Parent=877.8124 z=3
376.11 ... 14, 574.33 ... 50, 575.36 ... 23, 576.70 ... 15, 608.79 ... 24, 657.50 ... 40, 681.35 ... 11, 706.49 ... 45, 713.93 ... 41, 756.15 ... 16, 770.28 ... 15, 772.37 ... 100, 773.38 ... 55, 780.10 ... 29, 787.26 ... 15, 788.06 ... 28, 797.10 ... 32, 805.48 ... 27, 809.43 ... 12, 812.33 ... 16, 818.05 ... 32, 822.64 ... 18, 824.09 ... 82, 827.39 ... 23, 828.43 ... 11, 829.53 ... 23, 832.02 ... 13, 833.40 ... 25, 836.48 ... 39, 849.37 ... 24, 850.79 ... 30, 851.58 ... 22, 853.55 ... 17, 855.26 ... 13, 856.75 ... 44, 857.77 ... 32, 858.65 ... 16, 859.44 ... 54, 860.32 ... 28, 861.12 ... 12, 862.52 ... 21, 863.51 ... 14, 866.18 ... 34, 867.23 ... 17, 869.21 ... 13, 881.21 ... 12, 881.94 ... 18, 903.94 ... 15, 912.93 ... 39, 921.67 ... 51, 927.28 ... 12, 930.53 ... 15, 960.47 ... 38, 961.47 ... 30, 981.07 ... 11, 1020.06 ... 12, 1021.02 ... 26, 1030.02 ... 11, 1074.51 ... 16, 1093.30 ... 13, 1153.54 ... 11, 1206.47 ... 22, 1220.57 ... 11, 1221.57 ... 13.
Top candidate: [TMT6plex]-RLS[Phospho]LLFLGSDM[Oxidation]ITSPTPTK[TMT6plex] (likely); alternatively [TMT6plex]-RLSLLFLGS[Phospho]DM[Oxidation]ITSPTPTK[TMT6plex] (long shot)
Localization is not certain.
Protein: Ral guanine nucleotide dissociation stimulator-like 1 (RGL1, Q9NZL6) | Position in protein: 518-536 | Organism: Homo sapiens
Annotation (top candidate):
376.11 → y1
574.33 → y3
575.36 → y3 13C
576.70 → b7++
657.50 → b10-H3PO4++
681.35 → b4-H3PO4
706.49 → b10++
772.37 → y5
773.38 → y5 13C
780.10 → b11++
797.10 → y13++
836.48 → b12++
859.44 → y6
860.32 → y6 13C
927.28 → y15++
930.53 → b14++
960.47 → y7
1220.57 → y9

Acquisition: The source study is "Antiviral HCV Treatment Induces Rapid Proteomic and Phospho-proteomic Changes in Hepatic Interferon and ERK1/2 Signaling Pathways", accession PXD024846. Sample from Homo sapiens. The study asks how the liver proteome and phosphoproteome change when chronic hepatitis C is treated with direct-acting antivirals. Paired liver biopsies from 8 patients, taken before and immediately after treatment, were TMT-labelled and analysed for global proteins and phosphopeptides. Acquisition instrument: Orbitrap Fusion. MS2 resolution: low (0.5 m/z tolerance).